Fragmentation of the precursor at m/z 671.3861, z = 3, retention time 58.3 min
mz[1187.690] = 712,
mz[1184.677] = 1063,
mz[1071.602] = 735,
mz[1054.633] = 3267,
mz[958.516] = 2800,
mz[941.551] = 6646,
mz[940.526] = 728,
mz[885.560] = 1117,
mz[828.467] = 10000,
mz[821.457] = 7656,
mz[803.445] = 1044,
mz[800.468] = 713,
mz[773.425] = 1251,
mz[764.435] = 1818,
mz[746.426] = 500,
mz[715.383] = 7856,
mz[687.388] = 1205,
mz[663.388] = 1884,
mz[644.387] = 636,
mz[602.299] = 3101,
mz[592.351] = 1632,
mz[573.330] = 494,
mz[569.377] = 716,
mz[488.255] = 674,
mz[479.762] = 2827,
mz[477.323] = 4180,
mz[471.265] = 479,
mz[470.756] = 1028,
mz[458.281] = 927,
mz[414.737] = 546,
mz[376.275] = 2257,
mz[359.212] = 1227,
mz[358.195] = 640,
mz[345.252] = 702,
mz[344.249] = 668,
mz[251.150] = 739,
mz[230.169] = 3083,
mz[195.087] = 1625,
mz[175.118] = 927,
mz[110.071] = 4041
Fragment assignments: 376.275: y1 +K(tmt), 477.323: y2 +T, 592.351: y3 +D, 663.388: y4 +A, 764.435: y5 +T, 821.457: y6 +G, 958.516: y7 +H, 479.762: y7(2+), 1071.602: y8 +I, 1184.677: y9 +I, 359.212: b1 +(tmt)-E, 488.255: b2 +E, 602.299: b3 +N, 715.383: b4 +L, 828.467: b5 +L, 941.551: b6 +I, 1054.633: b7 +I, 746.426: y5-H2O, 803.445: y6-H2O, 470.756: y7-H2O(2+), 687.388: a4, 800.468: a5, 195.087: int HG, 251.150: int IH, 110.071: H immonium, 230.169: tag ion
Top hit: (tmt)-EENLLIIHGTADTK(tmt) 65%; else (tmt)-EENILIIHGTADTK(tmt) 30%
Observed mass: 2011.136 Da

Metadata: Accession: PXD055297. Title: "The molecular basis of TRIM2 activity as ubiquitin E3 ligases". The study's record names Homo sapiens and Mus musculus. Experimental condition: method: TMT isobaric labelling, high pH reversed-phase fractionation, nanoLC-MS/MS DDA; fraction: fraction 10. The digestion used trypsin. These are HCD spectra.